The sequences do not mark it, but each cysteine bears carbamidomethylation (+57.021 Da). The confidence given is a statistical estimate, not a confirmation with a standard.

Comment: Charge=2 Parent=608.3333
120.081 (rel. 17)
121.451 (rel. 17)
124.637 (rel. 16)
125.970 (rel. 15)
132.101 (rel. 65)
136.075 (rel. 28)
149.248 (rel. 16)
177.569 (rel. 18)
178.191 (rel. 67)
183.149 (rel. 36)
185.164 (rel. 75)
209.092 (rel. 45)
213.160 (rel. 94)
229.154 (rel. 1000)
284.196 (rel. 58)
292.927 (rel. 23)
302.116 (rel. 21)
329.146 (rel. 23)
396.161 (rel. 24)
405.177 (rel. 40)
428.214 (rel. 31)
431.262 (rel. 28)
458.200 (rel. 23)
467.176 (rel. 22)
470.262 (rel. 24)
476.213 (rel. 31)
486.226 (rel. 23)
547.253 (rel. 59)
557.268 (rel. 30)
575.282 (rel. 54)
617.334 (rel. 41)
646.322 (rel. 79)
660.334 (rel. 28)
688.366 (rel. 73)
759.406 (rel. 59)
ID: IVAFADAAVEPI
Est. probability: 0.99
Competing matches: none close
Molecular formula: C57H90N12O17
Mass error: -2.2 ppm
Intensity explained: 68%
Specificity: one end was not made by the enzyme
Residues whose order the peaks leave open: I1-V2, A5-D6, V9-E10
What each peak is: {"229.154": "y2", "213.160": "b2", "185.164": "a2", "688.366": "b7", "132.101": "y1", "759.406": "b8", "284.196": "b3", "617.334": "b6", "405.177": "internal AFAD", "431.262": "b4", "329.146": "internal ADAA", "120.081": "imm. F"}

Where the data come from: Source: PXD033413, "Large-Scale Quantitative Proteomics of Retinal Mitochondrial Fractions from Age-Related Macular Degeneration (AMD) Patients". Biological source: Homo sapiens. Protease: trypsin. Source instrument: Orbitrap Fusion Lumos.